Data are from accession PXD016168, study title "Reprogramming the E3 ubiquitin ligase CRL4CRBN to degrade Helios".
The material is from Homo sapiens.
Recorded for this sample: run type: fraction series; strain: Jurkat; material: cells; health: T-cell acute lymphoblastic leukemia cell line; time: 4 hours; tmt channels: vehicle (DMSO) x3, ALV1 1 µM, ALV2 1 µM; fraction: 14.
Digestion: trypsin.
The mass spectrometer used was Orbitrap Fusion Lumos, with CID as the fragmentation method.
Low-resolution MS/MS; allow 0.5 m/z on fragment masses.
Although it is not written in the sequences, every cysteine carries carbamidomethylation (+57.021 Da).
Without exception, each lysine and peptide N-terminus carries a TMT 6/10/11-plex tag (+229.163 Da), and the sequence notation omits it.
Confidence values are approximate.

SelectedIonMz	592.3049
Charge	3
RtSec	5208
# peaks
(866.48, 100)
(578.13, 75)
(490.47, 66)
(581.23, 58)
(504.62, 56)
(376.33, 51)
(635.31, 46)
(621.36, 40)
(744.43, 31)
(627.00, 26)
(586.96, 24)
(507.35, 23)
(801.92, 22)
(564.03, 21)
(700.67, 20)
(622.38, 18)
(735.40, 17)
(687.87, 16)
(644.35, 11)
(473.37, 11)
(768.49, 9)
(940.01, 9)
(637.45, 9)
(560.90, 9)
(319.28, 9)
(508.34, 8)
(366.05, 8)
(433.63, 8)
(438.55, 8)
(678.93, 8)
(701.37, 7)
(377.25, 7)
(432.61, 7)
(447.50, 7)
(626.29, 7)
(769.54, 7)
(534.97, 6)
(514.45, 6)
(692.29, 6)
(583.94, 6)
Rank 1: FHESYNFNMK
Probability correct: 99%
Modifications: only the fixed ones; Monoisotopic mass: 1773.8914 Da; Precursor mass error: +0.8 ppm; Share of listed intensity explained: 36%; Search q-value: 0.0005; From protein: Histone acetyltransferase KAT7 (KAT7, O95251); Location: 175-184; Taxon: Homo sapiens; Measured neutral mass: 1773.893 Da
Identified fragments:
ion	m/z
b7++	578.13
b6++	504.62
y1+	376.33
y3+	621.36
y2+	507.35
b9++	700.67
y3+ iso1	622.38
y4+	768.49
y2+ iso1	508.34
b4++	366.05
b5++	447.50